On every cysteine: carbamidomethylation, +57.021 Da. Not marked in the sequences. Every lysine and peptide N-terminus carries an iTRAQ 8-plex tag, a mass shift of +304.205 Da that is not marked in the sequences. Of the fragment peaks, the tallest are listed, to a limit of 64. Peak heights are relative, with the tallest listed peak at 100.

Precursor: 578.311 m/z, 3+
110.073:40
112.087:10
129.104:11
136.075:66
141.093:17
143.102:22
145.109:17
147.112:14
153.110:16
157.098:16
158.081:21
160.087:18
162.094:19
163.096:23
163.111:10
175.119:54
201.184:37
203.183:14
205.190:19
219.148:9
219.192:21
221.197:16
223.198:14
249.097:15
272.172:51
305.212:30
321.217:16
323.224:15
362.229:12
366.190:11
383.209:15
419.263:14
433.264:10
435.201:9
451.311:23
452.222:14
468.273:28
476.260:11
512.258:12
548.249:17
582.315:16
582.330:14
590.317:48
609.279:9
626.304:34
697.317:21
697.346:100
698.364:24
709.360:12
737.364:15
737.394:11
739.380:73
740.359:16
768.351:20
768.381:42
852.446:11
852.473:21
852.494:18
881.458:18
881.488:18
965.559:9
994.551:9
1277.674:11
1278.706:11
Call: YNDALIINEHAR
Posterior probability: 99%
Calculated monoisotopic mass: 1731.9211 Da
Explained intensity: 43%
Taxon: Felis catus
Peaks accounted for: 110.073 immonium H, 112.087 immonium R-NH3, 136.075 immonium Y, 175.119 y1, 305.212 whole tag, 366.190 y3-NH3, 383.209 y3, 468.273 b1, 512.258 y4, 582.315 b2, 609.279 y5-NH3, 626.304 y5, 697.346 b3, 739.380 y6, 768.381 b4, 852.473 y7, 881.458 b5, 965.559 y8, 994.551 b6

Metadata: Sample source (organism): Felis catus. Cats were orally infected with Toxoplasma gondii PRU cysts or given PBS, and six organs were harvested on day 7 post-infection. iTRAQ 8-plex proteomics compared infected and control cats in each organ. Conditions of this sample: time: 7 days post-infection. Digest: trypsin. Spectra were acquired on TripleTOF 5600.